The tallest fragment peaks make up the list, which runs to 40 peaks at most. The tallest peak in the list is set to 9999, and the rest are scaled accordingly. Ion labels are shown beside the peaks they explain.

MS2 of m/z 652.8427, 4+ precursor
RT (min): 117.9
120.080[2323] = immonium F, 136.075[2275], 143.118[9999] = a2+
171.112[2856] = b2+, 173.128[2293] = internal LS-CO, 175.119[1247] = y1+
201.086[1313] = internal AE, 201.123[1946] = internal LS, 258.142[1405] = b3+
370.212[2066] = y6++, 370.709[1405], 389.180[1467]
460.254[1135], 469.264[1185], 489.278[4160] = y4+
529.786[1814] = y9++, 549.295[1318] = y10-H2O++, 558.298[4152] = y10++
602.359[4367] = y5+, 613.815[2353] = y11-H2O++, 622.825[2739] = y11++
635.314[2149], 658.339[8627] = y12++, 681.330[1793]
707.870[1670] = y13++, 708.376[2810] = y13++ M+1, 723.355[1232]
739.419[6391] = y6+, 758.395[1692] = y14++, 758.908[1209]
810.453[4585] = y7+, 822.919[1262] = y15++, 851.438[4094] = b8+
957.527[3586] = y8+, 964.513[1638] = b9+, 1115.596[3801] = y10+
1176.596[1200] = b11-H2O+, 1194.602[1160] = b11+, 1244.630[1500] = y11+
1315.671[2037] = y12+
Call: GLSLTHNQLETVAEGTFAHLSNLR
Chance of being right: 0.99
Modifications: none | Chemical formula: C113H182N34O37 | Calculated mass: 2607.3405 Da | Precursor mass error: +0.5 ppm | Explained intensity: 87% | Bonds covered: 16 of 23 | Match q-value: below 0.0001 | From protein: Carboxypeptidase N subunit 2 (CPN2, P22792) | Position in protein: 293-316 | Species: Homo sapiens | Peptide ends: one end was not made by the enzyme

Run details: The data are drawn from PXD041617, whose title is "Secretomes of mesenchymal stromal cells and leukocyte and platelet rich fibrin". Sample: Homo sapiens. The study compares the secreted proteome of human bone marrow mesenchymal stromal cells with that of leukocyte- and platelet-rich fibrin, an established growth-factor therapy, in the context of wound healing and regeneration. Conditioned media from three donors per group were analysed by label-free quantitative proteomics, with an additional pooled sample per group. The peptides result from digestion with trypsin. MS/MS on LTQ Orbitrap Elite, fragmentation by HCD.